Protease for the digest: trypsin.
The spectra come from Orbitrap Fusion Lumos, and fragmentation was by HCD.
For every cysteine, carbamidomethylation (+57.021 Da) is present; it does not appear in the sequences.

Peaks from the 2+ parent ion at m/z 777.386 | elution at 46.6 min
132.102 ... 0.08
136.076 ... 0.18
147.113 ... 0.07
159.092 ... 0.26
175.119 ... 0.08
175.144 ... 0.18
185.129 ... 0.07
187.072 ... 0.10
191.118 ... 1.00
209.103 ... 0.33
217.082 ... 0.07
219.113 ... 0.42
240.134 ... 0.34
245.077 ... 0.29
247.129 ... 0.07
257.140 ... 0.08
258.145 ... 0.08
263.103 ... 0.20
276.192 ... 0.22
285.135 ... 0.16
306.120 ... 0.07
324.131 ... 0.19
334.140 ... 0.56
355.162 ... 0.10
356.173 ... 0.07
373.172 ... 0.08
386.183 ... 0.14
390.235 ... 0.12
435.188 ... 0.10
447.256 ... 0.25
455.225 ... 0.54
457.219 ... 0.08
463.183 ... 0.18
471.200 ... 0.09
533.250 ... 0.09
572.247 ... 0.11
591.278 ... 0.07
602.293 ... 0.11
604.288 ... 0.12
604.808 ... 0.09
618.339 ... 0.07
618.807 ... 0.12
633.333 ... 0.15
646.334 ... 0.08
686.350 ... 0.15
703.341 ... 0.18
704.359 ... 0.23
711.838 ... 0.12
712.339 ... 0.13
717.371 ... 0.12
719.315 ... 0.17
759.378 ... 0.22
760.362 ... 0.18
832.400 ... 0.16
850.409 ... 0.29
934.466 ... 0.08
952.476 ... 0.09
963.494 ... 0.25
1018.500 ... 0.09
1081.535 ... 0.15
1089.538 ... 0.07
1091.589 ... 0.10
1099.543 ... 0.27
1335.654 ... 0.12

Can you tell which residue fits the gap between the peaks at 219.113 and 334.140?
A gap of 115.027 fits aspartate (D), residue mass 115.027.

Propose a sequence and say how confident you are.
1. AFDEKLFTFHADI (confidence 99%)

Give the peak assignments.
- 132.102: y1
- 187.072: internal-AD
- 191.118: a2
- 209.103: internal-HA
- 217.082: internal-DE-28
- 219.113: b2
- 240.134: internal-EK-18
- 245.077: internal-DE
- 247.129: y2
- 257.140: internal-FH-28
- 258.145: internal-EK
- 263.103: internal-FD
- 285.135: internal-FH
- 324.131: internal-HAD
- 334.140: b3
- 355.162: internal-DEK-18
- 356.173: internal-FHA
- 373.172: internal-DEK
- 386.183: internal-TFH
- 435.188: a4
- 455.225: y4
- 457.219: internal-TFHA
- 463.183: b4
- 471.200: internal-FHAD
- 533.250: internal-FTFH
- 591.278: b5
- 602.293: y5
- 618.807: b10^2
- 686.350: b6-18
- 703.341: y6
- 704.359: b6
- 711.838: b12^2
- 712.339: b12^2 isotope
- 832.400: y7-18
- 850.409: y7
- 934.466: b8-18
- 952.476: b8
- 963.494: y8
- 1081.535: b9-18
- 1091.589: y9
- 1099.543: b9
- 1335.654: y11

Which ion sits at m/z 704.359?
That peak, m/z 704.359, is b6: the first 6 residues (AFDEKL), charge 1+.

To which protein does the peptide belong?
Albumin (ALB, P02769, Bos taurus), residues 524 to 536.

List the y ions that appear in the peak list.
y1, y2, y4, y5, y6, y7, y8, y9 and y11.

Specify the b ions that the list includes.
b2, b3, b4, b5, b6, b8, b9, b10 and b12.